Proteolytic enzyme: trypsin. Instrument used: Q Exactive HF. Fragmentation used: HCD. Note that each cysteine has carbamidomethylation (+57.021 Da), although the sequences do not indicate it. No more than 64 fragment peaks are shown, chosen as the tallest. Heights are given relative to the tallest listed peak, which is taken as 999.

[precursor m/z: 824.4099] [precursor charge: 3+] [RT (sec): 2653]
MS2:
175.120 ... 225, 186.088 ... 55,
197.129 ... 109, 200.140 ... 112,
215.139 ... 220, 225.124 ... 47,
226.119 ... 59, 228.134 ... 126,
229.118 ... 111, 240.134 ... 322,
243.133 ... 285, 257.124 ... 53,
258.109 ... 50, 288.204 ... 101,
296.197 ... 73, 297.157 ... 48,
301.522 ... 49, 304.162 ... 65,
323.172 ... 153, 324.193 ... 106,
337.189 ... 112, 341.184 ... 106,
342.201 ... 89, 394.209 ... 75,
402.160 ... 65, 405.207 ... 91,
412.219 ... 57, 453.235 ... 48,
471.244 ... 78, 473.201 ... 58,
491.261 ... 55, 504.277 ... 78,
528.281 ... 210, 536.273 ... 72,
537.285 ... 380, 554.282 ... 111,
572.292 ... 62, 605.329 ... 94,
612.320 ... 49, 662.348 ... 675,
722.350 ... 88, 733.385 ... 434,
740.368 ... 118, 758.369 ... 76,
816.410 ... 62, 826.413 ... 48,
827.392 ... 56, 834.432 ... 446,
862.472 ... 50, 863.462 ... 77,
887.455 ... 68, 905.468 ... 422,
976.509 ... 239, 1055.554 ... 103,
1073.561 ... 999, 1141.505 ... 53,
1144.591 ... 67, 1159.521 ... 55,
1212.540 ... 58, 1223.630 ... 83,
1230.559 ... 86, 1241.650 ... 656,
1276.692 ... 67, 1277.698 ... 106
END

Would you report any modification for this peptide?
No modifications to list.

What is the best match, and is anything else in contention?
ELVETWSEQGAPAPAATAGTVTER
Estimated confidence: confident

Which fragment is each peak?
y11 at 1073.56 | y6 at 662.35 | y13 at 1241.65 | y8 at 834.43 | y7 at 733.39 | y9 at 905.47 | y11^2 at 537.29 | internal APA at 240.13 | b2 at 243.13 | y10 at 976.51 | y1 at 175.12 | a2 at 215.14 | y11-H2O^2 at 528.28 | b6-H2O at 740.37 | internal APAP at 337.19 | internal VE at 229.12 | b5-H2O at 554.28 | internal PAAT at 341.18 | b3-H2O at 324.19 | y11-H2O at 1055.55 | y5 at 605.33 | y3 at 405.21 | b3 at 342.20 | b11 at 1230.56 | y13-H2O at 1223.63 | y4 at 504.28 | b4 at 471.24 | b6 at 758.37 | y9-H2O at 887.46 | y12 at 1144.59 | y2 at 304.16 | internal SEQG at 402.16 | y8-H2O at 816.41 | b5 at 572.29 | internal GAP at 226.12 | b11-H2O at 1212.54 | internal PAATA at 412.22 | b7-H2O at 827.39 | b10 at 1159.52 | internal QG at 186.09 | b10-H2O at 1141.51 | internal QGA at 257.12 | internal EQ at 258.11 | y13-H2O^2 at 612.32 | y9^2 at 453.24 | internal GAPA at 297.16 | b2-H2O at 225.12

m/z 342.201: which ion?
That peak, m/z 342.201, is b3: the first 3 residues (ELV), charge 1+.

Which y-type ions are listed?
y1, y2, y3, y4, y5, y6, y7, y8, y9, y10, y11, y12 and y13.

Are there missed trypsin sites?
There are none.